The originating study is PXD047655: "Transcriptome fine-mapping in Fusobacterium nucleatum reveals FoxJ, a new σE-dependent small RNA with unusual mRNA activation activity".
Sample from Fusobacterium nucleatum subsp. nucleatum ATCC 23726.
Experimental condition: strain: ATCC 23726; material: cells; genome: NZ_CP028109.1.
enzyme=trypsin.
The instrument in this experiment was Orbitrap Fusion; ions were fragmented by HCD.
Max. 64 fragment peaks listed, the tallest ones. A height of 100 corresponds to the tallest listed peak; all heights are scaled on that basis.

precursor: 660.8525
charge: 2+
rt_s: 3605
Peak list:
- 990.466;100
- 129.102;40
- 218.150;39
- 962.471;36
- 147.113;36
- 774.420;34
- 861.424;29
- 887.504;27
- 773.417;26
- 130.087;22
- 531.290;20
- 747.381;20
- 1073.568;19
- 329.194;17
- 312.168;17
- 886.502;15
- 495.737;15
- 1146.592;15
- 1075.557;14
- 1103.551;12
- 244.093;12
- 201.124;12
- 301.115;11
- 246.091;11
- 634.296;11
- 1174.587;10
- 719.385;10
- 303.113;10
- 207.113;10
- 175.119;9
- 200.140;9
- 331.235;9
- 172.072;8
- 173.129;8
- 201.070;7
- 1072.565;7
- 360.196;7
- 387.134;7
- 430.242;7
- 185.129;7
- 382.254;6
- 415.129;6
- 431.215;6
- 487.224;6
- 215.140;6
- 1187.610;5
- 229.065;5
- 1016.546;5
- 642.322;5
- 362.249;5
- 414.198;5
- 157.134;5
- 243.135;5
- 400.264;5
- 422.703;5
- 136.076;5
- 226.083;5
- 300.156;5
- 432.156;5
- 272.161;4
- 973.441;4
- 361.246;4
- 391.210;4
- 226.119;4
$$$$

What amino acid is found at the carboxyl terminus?
Lysine [K].

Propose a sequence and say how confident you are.
SFRENLNEIAK (0.99)

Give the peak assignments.
129.102,y1-18
130.087,y1-17
147.113,y1
157.134,int(IA-28)
185.129,int(IA)
200.140,y2-18
201.124,y2-17
207.113,a2
215.140,int(EI-28)
218.150,y2
226.083,int(EN-18)
243.135,int(EI)
244.093,int(EN)
331.235,y3
391.210,b3
422.703,b7-17^2+
431.215,b7^2+
487.224,b8-17^2+
495.737,b8^2+
634.296,b5
719.385,a6
747.381,b6
861.424,b7
962.471,a8
973.441,b8-17
990.466,b8
1075.557,a9
1103.551,b9
1146.592,a10
1174.587,b10
Probably mixed in: MNGELIETTPGR (2+), giving y1 175.119, b2 246.091, b3 303.113, y3 329.194, y4 430.242, b4 432.156, y5 531.290, y7 773.417, y8 886.502, y10 1072.565